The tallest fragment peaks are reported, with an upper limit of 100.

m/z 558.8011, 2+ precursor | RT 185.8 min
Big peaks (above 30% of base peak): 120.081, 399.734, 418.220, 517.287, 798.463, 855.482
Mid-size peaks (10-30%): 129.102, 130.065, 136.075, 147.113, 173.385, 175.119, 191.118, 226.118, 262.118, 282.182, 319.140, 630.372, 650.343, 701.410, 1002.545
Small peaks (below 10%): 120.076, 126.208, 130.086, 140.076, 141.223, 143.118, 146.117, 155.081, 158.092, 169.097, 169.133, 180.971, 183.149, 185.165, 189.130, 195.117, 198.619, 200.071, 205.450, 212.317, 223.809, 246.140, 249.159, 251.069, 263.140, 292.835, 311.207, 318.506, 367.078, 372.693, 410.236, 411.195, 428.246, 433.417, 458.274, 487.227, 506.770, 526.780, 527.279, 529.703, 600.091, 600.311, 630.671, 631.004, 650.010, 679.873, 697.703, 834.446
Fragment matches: {"y1": 175.119, "y3": 418.220, "y4": 517.287, "y5": 630.372, "y6": 701.410, "y7": 798.463, "y7^2": 399.734, "y8": 855.482, "y8^2": 428.246, "y9": 1002.545, "b2": 262.118, "b3": 319.140, "b5": 487.227, "b6": 600.311, "y1-17": 158.092, "int GP": 155.081, "int PA": 169.097, "int GPA": 226.118, "int PAL": 282.182, "imm(F)": 120.081}
Match: [+43.0058]-AFGPALVGWR 0.85
PTMs: carbamylation on the N-terminus
Formula: C53H77N15O12
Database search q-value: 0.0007
Neutral mass: 1115.588 Da

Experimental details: Sample details: organism: human gut microbiota; material: fecal microbes (stool). Proteolytic enzyme: trypsin. The instrument was Orbitrap Fusion, and the fragmentation method was HCD.